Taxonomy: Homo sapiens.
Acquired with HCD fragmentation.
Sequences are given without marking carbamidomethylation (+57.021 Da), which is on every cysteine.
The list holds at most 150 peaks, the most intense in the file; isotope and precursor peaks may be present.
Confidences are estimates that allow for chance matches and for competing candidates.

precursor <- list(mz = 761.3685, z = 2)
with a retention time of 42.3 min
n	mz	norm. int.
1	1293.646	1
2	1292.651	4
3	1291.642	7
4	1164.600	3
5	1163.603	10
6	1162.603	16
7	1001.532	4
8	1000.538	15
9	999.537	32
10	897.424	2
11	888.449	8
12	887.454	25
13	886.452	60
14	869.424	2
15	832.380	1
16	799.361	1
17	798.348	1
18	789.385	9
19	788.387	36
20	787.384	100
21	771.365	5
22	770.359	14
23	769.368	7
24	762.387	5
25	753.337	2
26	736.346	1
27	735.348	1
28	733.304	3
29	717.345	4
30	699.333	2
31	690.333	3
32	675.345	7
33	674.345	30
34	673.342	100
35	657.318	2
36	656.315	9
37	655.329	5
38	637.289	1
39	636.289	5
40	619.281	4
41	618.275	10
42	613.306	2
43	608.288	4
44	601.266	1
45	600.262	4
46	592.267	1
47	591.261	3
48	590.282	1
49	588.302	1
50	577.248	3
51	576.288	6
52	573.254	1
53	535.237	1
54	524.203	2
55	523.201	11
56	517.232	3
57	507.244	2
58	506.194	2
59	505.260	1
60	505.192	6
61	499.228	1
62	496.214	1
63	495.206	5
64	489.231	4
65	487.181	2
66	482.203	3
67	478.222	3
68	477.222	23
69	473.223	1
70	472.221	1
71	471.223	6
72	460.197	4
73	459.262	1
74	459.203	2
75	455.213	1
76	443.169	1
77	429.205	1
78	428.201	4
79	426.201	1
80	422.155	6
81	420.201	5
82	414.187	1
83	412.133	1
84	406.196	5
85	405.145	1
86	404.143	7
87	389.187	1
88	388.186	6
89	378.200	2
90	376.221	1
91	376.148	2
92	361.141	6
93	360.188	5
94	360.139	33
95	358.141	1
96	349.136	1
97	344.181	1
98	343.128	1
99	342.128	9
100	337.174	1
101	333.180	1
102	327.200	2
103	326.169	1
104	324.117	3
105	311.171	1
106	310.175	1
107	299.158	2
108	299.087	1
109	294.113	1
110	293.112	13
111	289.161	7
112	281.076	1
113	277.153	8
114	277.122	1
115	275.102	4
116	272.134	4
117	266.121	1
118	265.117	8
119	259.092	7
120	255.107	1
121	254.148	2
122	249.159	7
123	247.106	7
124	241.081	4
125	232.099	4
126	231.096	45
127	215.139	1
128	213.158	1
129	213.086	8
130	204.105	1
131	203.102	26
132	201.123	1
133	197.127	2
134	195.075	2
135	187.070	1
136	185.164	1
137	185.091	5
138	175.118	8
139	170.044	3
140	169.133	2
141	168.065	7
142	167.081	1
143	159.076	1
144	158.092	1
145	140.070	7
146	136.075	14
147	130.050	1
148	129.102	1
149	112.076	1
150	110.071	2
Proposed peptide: TEEYLVNPVGMNR (confidence 99%)
Mods: none
Formula: C65H104N18O22S
Monoisotopic mass: 1520.7293 Da
Matched intensity: 85%
Bond coverage: 11 of 12
Taxon: Homo sapiens
Observed mass: 1520.722 Da
Annotated peaks: 136.075 [immonium Y], 158.092 [y1-NH3], 169.133 [PV-CO internal], 175.118 [y1], 185.164 [LV-CO internal], 197.127 [PV internal], 203.102 [a2], 204.105 [a2+i], 213.086 [b2-H2O], 213.158 [LV internal], 231.096 [b2], 232.099 [b2+i], 241.081 [EE-H2O internal], 249.159 [YL-CO internal], 254.148 [PVG internal], 259.092 [EE internal], 265.117 [EY-CO internal], 266.121 [EY-CO internal+i], 272.134 [y2-NH3], 275.102 [EY-H2O internal], 277.153 [YL internal], 289.161 [y2], 293.112 [EY internal], 294.113 [EY internal+i], 311.171 [VNP internal], 327.200 [LVN internal], 337.174 [y6^2], 342.128 [b3-H2O], 343.128 [b3-H2O+i], 360.139 [b3], 361.141 [b3+i], 376.221 [YLV internal], 388.186 [EYL-H2O internal], 389.187 [EYL-H2O internal+i], 404.143 [EEY-H2O internal], 405.145 [EEY-H2O internal+i], 406.196 [EYL internal], 420.201 [y3], 422.155 [EEY internal], 460.197 [y4-NH3], 477.222 [y4], 478.222 [y4+i], 495.206 [a4], 499.228 [PVGMN internal], 505.192 [b4-H2O], 505.260 [EYLV internal], 506.194 [b4-H2O+i], 523.201 [b4], 524.203 [b4+i], 535.237 [EEYL internal], 576.288 [y5], 608.288 [a5], 618.275 [b5-H2O], 619.281 [b5-H2O+i], 636.289 [b5], 637.289 [b5+i], 656.315 [y6-NH3], 657.318 [y6-NH3+i], 673.342 [y6], 674.345 [y6+i], 675.345 [y6+2i], 717.345 [b6-H2O], 735.348 [b6], 770.359 [y7-NH3], 771.365 [y7-NH3+i], 787.384 [y7], 788.387 [y7+i], 789.385 [y7+2i], 869.424 [y8-NH3], 886.452 [y8], 887.454 [y8+i], 888.449 [y8+2i], 999.537 [y9], 1000.538 [y9+i], 1162.603 [y10], 1163.603 [y10+i], 1164.600 [y10+2i], 1291.642 [y11], 1292.651 [y11+i], 1293.646 [y11+2i]